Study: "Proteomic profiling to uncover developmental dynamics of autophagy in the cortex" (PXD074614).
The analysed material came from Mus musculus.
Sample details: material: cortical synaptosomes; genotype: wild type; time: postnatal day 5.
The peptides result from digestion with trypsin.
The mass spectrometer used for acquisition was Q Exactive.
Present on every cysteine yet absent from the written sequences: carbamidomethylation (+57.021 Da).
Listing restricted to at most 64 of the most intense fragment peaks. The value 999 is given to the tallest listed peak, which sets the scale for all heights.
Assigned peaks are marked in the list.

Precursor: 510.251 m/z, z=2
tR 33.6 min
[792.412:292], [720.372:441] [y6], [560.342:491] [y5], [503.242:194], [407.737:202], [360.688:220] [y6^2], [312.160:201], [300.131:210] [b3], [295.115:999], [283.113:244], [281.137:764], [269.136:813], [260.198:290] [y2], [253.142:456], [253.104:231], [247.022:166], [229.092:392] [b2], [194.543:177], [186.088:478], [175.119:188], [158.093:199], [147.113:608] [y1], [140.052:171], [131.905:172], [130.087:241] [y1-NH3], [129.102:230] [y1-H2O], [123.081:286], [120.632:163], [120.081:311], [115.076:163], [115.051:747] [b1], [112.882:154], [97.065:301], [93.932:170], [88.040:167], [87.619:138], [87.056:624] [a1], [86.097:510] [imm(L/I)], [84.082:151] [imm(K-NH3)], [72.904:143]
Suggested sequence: (carb)-ANACNSVIK
Assignment confidence: probable
PTMs: carbamylation on the N-terminus
Molecular formula: C40H70N14O15S
Monoisotopic mass: 1018.4866 Da
Cleavages seen: 6 of 8
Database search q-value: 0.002
Source protein: Sarcoplasmic/endoplasmic reticulum calcium ATPase 2 (Atp2a2, O55143)
Protein's organism: Mus musculus
Measured neutral mass: 1018.487 Da